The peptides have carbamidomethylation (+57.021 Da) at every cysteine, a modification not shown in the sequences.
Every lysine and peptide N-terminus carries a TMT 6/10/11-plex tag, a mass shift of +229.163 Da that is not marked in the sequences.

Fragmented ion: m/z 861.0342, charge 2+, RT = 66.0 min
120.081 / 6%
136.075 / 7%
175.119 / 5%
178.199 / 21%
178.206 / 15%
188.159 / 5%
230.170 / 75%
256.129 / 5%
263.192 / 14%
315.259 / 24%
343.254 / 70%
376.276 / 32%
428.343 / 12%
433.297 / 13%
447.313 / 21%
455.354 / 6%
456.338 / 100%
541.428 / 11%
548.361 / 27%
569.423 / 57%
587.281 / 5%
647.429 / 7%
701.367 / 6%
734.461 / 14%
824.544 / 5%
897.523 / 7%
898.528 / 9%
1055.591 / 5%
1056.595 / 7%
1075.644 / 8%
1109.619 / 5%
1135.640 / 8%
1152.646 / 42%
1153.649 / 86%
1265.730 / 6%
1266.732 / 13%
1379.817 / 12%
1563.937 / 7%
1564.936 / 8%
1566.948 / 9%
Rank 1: LLLPGTYSVTAK - 0.99
Formula: C75[13C]8H139N15[15N]2O21 | Calculated monoisotopic mass: 1720.0541 Da | Precursor mass error: -0.1 ppm | Intensity explained: 67% | Bond coverage: 10 of 11 | Source protein: Carboxypeptidase N catalytic chain (Cpn1, Q9JJN5) | Position in protein: 379-390 | Organism: Mus musculus
Peaks accounted for: 136.075 [Imm-Y] | 230.170 [tag ion] | 256.129 [int(PGT)] | 315.259 [a1] | 343.254 [b1] | 376.276 [y1] | 428.343 [a2] | 447.313 [y2] | 456.338 [b2] | 541.428 [a3] | 548.361 [y3] | 569.423 [b3] | 647.429 [y4] | 734.461 [y5] | 824.544 [b6] | 897.523 [y6] | 1055.591 [y8] | 1152.646 [y9] | 1265.730 [y10]

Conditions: In terms of species, the sample is from Mus musculus. Recorded for this sample: run type: fraction series; material: liver; genotype: Hlcs floxed; time: 24 h fasted; tmt mix: eGFP-injected control and iCre-injected Hlcs liver knockout; fraction: 24. Peptides were generated by digestion with trypsin. These are HCD spectra acquired on Orbitrap Fusion Lumos.